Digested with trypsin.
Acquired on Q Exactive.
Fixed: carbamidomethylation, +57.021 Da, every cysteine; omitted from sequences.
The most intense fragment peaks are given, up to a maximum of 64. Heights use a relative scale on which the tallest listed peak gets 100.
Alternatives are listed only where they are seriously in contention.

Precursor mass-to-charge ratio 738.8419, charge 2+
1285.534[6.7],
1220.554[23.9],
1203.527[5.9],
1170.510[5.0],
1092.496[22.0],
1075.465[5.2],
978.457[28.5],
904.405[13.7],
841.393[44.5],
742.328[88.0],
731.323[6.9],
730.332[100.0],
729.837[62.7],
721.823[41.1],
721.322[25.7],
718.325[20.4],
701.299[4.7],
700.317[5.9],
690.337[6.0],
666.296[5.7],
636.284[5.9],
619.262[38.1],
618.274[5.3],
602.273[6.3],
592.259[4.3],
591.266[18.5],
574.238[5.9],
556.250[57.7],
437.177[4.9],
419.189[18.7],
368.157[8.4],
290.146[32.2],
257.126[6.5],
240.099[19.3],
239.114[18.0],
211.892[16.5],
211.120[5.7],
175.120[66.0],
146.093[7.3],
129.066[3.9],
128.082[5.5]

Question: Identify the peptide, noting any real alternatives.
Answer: QQQNHVWHEDR - 99%

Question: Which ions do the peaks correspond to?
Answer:
mz,ion
175.12,y1
290.15,y2
419.19,y3
556.25,y4
742.33,y5
841.39,y6
978.46,y7
1092.50,y8
1220.55,y9
257.13,b2
636.28,b5
1075.47,y8-NH3
1203.53,y9-NH3
602.27,y9-NH3 2+
666.30,y10-NH3 2+
239.11,b2-H2O
240.10,b2-NH3
368.16,b3-NH3
618.27,b5-H2O
619.26,b5-NH3
718.33,b6-NH3
904.41,b7-NH3
1170.51,b9-NH3
1285.53,b10-NH3
729.84,precursor-H2O 2+
730.33,precursor-NH3 2+

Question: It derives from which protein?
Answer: D-isomer specific 2-hydroxyacid dehydrogenase family protein (BruAb1_0005, Q57G06), residues 120 to 130.

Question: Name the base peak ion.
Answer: The signal at m/z 730.332 corresponds to precursor-NH3 2+, namely the whole peptide after loss of ammonia.